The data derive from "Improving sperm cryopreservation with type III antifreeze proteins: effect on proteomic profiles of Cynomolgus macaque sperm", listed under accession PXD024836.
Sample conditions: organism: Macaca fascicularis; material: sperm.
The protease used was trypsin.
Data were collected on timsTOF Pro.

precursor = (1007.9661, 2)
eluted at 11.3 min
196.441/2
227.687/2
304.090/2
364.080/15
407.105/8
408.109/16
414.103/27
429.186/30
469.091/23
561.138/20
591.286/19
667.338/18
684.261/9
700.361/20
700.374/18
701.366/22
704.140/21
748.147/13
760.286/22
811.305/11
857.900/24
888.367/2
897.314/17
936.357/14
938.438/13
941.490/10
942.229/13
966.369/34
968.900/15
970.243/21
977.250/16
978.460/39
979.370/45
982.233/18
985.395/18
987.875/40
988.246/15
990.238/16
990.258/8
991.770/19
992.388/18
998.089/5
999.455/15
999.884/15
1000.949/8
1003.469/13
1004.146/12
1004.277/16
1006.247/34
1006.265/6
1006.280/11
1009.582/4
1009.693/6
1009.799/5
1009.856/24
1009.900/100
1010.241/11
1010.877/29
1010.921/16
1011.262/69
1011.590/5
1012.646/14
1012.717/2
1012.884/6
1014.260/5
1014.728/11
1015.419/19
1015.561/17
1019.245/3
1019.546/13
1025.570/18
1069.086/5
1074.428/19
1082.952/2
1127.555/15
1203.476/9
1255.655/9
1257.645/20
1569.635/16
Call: HYQESDKGEELGPGNVQK (35%)
Assignments:
  941.490 y(9)
  1127.555 y(11)
  1255.655 y(12)
  857.900 y(16) 2+
  429.186 b(3)
  760.286 b(6)
  888.367 b(7)
  1074.428 b(9)
  1203.476 b(10)
  999.455 precursor-NH3 2+